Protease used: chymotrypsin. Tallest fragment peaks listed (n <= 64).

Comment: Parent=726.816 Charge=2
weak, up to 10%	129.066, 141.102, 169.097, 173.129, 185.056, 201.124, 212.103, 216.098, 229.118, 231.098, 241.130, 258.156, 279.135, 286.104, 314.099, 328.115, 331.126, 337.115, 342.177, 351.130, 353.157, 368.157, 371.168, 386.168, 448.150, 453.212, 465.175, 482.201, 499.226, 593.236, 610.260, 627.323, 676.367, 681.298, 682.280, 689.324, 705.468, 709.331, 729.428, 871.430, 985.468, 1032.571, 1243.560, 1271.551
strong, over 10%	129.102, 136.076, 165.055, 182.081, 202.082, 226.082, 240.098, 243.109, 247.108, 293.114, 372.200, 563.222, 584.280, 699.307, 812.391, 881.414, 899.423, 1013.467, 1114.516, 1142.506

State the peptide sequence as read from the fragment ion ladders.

Neutral precursor mass: 1451.617 Da, from m/z 726.816 at charge 2+.

b ions in order from the N-terminus, measured from a proton (1.007):
b2 258.156: +257.149 = a mass that would fit E + K, or R + T
b3 372.200: +114.044 = N
b5 584.280: +212.080 = a mass that would fit D + P
b6 699.307: +115.027 = D
b7 812.391: +113.084 = L/I
b8 899.423: +87.032 = S
b9 1013.467: +114.044 = N
b10 1142.506: +129.039 = E
b11 1271.551: +129.045 = E
Spacing between the final b ion and MH+ minus water: 163.06 = Y

Together the steps give [257.149 Da]N[212.080 Da]DLSNEEY, with each open stretch written as its mass. Read L as L or I.

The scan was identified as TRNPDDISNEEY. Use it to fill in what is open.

TR weighs 257.149, for the gap of 257.149.
PD weighs 212.080, for the gap of 212.080.
The peptide's calculated mass is 1451.616 Da.

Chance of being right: 0.99
Annotation:
136.076: imm Y
173.129: int. IS-CO
182.081: y1
201.124: int. IS
202.082: int. SN
212.103: int. NP
229.118: int. DI
241.130: b2-NH3
258.156: b2
293.114: y2-H2O
328.115: int. PDD
331.126: int. SNE
372.200: b3
584.280: b5
681.298: b6-H2O
682.280: b6-NH3
699.307: b6
812.391: b7
871.430: a8
881.414: b8-H2O
899.423: b8
985.468: a9
1013.467: b9
1114.516: a10
1142.506: b10
1243.560: a11
1271.551: b11